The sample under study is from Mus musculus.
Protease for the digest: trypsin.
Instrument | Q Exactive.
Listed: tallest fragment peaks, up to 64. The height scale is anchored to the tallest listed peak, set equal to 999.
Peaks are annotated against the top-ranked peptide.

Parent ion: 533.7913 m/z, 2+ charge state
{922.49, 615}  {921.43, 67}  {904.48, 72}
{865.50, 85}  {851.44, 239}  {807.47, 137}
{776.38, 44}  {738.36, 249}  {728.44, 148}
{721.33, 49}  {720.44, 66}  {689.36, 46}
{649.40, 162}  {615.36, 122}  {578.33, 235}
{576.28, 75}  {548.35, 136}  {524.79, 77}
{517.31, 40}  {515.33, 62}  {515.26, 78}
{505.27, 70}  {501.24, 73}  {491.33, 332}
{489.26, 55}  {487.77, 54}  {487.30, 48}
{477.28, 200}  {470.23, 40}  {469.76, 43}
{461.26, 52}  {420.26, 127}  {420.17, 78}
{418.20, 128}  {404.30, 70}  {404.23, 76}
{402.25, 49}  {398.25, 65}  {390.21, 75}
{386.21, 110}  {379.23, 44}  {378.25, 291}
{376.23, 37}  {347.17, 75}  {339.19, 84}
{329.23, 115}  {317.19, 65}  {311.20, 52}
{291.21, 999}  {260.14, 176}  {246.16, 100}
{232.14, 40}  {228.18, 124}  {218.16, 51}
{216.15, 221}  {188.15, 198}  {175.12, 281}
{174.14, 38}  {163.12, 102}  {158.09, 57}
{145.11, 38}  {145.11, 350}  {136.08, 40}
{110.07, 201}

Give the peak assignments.
y1: 291.21
y2: 420.26
y3: 477.28
y4: 578.33
y5: 738.36
y6: 851.44
b1: 216.15
b2: 329.23
b3: 489.26
b6: 776.38
y2-18: 402.25
y5-17: 721.33
a1: 188.15
a3: 461.26
parent-18^2+: 524.79
intact tag: 145.11

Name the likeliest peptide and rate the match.
- (+144.10)-ALC(+57.02)TGEK(+144.10) (confident, 99%)

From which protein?
Peptidyl-prolyl cis-trans isomerase F, mitochondrial (Ppif, Q99KR7), residues 79 to 85 (other genes whose proteins hold it: 2).

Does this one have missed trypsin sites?
No site was missed.